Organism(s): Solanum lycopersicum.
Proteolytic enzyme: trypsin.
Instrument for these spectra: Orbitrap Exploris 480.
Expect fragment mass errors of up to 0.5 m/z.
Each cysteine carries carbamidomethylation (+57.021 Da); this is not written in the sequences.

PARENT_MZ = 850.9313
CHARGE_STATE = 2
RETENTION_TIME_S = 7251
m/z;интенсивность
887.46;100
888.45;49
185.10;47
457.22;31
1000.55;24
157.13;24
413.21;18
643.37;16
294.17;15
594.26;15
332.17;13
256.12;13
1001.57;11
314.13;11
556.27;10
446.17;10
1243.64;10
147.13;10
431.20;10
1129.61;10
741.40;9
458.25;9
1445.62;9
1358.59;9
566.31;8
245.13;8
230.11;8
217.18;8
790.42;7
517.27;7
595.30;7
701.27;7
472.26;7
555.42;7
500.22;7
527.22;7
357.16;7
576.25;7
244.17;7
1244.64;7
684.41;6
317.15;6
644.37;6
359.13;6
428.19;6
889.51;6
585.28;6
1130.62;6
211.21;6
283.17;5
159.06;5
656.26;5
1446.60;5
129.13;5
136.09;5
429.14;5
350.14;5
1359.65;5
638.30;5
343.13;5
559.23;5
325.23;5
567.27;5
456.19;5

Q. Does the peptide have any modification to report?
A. No.

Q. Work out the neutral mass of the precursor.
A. Multiplying (m/z − 1.00728) by 2 gives a neutral mass of 1699.848 Da.

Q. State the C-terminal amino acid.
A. K, that is, lysine.

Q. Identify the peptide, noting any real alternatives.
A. LAASDNELPFSVYFK, 99%

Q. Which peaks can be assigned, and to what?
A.
| m/z | ion |
|---|---|
| 147.13 | y1 |
| 294.17 | y2 |
| 457.22 | y3 |
| 556.27 | y4 |
| 643.37 | y5 |
| 790.42 | y6 |
| 887.46 | y7 |
| 1000.55 | y8 |
| 1129.61 | y9 |
| 1243.64 | y10 |
| 1358.59 | y11 |
| 1445.62 | y12 |
| 185.10 | b2 |
| 256.12 | b3 |
| 343.13 | b4 |
| 458.25 | b5 |
| 701.27 | b7 |
| 1244.64 | b12 |
| 129.13 | y1-H2O |
| 325.23 | b4-H2O |
| 684.41 | b7-NH3 |
| 157.13 | a2 |
| 136.09 | Y immonium |
| 644.37 | y5 iso1 |
| 888.45 | y7 iso1 |
| 1001.57 | y8 iso1 |
| 1130.62 | y9 iso1 |
| 1359.65 | y11 iso1 |
| 1446.60 | y12 iso1 |

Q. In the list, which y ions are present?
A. y1, y2, y3, y4, y5, y6, y7, y8, y9, y10, y11 and y12.

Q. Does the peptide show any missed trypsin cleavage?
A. Missed cleavages: none.

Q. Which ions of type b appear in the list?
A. b2, b3, b4, b5, b7 and b12.

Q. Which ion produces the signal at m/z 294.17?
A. The peak at m/z 294.17 comes from y2, that is, the last 2 residues (FK), charge 1+.